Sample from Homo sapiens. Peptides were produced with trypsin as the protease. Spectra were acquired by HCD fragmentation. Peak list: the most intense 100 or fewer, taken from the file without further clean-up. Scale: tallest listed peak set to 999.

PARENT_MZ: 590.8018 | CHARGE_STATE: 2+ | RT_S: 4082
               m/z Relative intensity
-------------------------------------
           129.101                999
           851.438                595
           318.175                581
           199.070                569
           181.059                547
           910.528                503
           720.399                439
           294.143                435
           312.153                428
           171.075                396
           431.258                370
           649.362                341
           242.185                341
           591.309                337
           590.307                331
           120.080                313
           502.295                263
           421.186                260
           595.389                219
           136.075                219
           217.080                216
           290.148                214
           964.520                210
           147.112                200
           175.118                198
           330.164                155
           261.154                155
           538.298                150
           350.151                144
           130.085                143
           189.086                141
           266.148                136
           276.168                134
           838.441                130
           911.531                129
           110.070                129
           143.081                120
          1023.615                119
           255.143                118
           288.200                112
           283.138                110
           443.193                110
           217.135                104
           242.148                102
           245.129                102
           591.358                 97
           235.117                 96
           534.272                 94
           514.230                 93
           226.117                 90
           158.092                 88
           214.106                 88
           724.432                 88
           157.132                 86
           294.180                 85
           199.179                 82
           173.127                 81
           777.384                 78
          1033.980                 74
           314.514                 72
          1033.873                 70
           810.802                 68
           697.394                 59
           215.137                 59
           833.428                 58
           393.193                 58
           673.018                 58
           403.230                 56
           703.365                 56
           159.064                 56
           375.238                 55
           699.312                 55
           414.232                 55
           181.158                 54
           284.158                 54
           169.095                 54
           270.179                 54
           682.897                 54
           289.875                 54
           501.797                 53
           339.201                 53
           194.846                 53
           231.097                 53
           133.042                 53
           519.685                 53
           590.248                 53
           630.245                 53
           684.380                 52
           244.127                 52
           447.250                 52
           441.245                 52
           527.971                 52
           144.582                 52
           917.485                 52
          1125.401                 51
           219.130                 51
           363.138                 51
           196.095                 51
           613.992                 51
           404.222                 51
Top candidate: [Acetyl]-SSIMAFAIGNK (confidence 99%)
Modified residues: acetylation on the N-terminus; Precursor mass error: -5.7 ppm; Cleavages seen: 9 of 10; From protein: Collagen alpha-3(VI) chain (COL6A3, P12111); Position in protein: 575-585; Taxon: Homo sapiens; Measured neutral mass: 1179.589 Da; Order not shown by the fragments: S1-S2
Marked peaks: 147.11: y(1) | 261.15: y(2) | 318.18: y(3) | 431.26: y(4) | 502.30: y(5) | 649.36: y(6) | 720.40: y(7) | 851.44: y(8) | 964.52: y(9) | 217.08: b(2) | 330.16: b(3) | 129.10: y(1)-H2O | 130.09: y(1)-NH3 | 244.13: y(2)-NH3 | 414.23: y(4)-NH3 | 199.07: b(2)-H2O | 312.15: b(3)-H2O | 443.19: b(4)-H2O | 514.23: b(5)-H2O | 189.09: a(2) | 242.15: int(AIG) | 290.15: int(AFA) | 350.15: int(MAF) | 403.23: int(AFAI) | 421.19: int(MAFA) | 120.08: imm F